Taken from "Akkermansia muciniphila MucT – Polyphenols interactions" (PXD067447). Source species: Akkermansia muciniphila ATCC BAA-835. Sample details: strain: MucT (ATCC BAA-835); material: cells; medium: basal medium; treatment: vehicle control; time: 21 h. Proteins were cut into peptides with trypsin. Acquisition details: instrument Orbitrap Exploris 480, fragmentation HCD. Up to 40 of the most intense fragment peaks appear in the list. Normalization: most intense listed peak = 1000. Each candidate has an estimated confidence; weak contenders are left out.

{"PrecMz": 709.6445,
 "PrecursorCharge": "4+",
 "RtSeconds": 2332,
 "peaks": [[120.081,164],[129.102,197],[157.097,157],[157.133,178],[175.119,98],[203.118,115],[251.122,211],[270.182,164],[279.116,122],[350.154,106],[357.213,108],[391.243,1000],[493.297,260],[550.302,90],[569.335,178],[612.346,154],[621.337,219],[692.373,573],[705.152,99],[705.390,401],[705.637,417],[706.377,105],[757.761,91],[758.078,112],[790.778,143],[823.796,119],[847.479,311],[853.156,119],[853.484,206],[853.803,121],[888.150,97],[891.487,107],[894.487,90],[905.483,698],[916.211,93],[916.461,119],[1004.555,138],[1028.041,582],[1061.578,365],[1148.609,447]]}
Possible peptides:
- FMAVVARPEEIDRVLVNDLHRLSR (90%)
Modifications: none | Chemical formula: C124H207N39O35S | Calculated mass: 2834.5338 Da | Precursor error: +5.3 ppm | Bonds covered: 7 of 23 | Protein match: Peptidase M16 domain protein (Amuc_0576, B2UPD6) | Protein positions: 1007-1030
Ions assigned: 120.081: F immonium; 175.119: y1; 251.122: a2; 270.182: internal AVV; 279.116: b2; 350.154: b3; 391.243: y6 2+; 493.297: y12 3+; 569.335: y14 3+; 612.346: y15 3+; 705.390: precursor-NH3 4+; 705.637: precursor-NH3 4+ 13C; 853.156: y22 3+; 853.484: y14 2+; 1028.041: b18 2+